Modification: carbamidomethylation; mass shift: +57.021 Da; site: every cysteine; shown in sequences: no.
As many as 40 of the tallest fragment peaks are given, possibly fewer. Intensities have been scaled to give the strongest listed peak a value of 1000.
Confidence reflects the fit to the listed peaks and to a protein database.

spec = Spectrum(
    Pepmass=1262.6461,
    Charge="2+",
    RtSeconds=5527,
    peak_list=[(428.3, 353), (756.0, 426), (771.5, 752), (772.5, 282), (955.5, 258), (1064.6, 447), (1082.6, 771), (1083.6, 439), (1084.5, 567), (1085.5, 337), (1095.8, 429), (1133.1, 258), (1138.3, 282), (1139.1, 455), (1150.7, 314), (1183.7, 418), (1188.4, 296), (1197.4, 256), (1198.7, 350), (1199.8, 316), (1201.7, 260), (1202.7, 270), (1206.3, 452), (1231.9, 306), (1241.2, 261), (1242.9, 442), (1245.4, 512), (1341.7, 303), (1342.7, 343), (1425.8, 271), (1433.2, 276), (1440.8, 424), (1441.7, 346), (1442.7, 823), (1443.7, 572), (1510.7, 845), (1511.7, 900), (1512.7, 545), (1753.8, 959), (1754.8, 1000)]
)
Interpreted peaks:
y4: 428.3
y7: 771.5
y7 isotope: 772.5
b9: 955.5
y10-H2O: 1064.6
y10: 1082.6
y10 isotope: 1083.6
b10: 1084.5
b10 isotope: 1085.5
b22^2: 1133.1
y11: 1183.7
b23^2: 1197.4
b13: 1341.7
b14-NH3: 1425.8
y14: 1440.8
y14 isotope: 1441.7
b14: 1442.7
b14 isotope: 1443.7
b17: 1753.8
b17 isotope: 1754.8
Leading candidate: RADGTVNQIEGEATPVN[+0.9840]LTEPAKL
Confidence: 0.90
Modified residues: deamidation on N17
Chemical formula: C107H178N30O40
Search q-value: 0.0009
Species: Homo sapiens

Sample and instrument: In terms of species, the sample is from Homo sapiens. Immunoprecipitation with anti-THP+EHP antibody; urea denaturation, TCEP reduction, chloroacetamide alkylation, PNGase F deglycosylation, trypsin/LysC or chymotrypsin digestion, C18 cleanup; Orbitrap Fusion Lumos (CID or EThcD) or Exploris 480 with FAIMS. Recorded for this sample: method: Orbitrap Fusion Lumos, chymotrypsin digest, CID. The protein sample was treated with chymotrypsin for digestion. Precursors were fragmented using CID. Fragment masses are of low resolution, good to about 0.5 m/z.